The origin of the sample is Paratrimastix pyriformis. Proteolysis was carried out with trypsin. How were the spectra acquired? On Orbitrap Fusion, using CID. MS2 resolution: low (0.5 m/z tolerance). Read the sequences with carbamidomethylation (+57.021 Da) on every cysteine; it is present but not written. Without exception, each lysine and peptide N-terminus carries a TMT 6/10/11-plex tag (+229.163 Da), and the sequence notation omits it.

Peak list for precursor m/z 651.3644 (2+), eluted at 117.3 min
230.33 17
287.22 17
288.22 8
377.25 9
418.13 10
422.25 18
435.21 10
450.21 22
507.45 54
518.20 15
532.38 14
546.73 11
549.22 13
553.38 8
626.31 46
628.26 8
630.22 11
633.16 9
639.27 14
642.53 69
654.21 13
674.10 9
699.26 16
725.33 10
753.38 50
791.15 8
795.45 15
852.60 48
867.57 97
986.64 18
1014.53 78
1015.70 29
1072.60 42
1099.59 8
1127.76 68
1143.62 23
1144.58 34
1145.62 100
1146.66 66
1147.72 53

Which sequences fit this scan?
GYGFVNFLR
Chance of being right: 99%

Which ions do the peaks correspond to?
{"b6": 867.57, "b7": 1014.53, "prec-H2O^2+": 642.53, "b8": 1127.76, "b3": 507.45, "b5": 753.38, "y7": 852.60, "b2": 450.21, "a7": 986.64, "a2": 422.25, "b1": 287.22, "y6": 795.45, "y4-NH3": 532.38, "b4": 654.21, "y4": 549.22, "y3": 435.21, "a8": 1099.59}

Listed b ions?
b1, b2, b3, b4, b5, b6, b7 and b8.

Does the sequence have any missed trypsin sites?
No missed cleavages.

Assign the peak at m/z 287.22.
The ion b1 gives the peak at m/z 287.22; it corresponds to the first residue (G), charge 1+.

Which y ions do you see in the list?
y3, y4, y6 and y7.